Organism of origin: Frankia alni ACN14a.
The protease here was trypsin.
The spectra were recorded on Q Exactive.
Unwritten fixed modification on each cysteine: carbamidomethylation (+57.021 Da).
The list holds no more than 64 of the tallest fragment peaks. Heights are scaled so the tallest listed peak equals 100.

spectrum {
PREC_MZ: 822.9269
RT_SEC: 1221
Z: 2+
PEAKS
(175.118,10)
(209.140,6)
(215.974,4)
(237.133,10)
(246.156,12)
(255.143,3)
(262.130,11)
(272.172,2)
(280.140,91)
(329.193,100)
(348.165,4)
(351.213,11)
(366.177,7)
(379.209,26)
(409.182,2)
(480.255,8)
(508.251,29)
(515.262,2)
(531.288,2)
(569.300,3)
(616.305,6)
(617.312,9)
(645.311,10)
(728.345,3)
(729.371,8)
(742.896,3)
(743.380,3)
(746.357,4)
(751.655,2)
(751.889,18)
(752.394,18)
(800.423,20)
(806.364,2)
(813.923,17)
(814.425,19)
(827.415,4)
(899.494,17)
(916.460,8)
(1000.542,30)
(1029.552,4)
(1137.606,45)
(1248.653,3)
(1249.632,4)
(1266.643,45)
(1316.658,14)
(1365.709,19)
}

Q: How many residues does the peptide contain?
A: The peptide has 16 residues.

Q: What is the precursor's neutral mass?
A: The neutral mass is 1643.839 Da, from (m/z − 1.00728) × 2.

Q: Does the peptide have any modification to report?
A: No, none.

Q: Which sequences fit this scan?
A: AAHVEHTVAITADGPR (0.99)

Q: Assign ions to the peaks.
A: [(175.12, "y1"), (272.17, "y2"), (329.19, "y3"), (515.26, "y5"), (616.31, "y6"), (800.42, "y8"), (899.49, "y9"), (1000.54, "y10"), (1137.61, "y11"), (569.30, "y11++"), (1266.64, "y12"), (1365.71, "y13"), (751.89, "y14++"), (280.14, "b3"), (379.21, "b4"), (508.25, "b5"), (645.31, "b6"), (746.36, "b7"), (916.46, "b9"), (1029.55, "b10"), (1316.66, "b13"), (255.14, "y2-NH3"), (743.38, "y14-NH3++"), (262.13, "b3-H2O"), (728.35, "b7-H2O"), (827.42, "b8-H2O"), (351.21, "a4"), (480.26, "a5"), (617.31, "a6"), (813.92, "precursor-H2O++"), (209.14, "HV-CO internal"), (237.13, "HV internal"), (348.17, "HVE-H2O internal"), (366.18, "HVE internal"), (752.39, "y14++ 13C"), (814.43, "precursor-H2O++ 13C")]

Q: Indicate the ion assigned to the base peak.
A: The peak at m/z 329.193 is y3: the last 3 residues (GPR), charge 1+.

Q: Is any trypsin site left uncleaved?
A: No.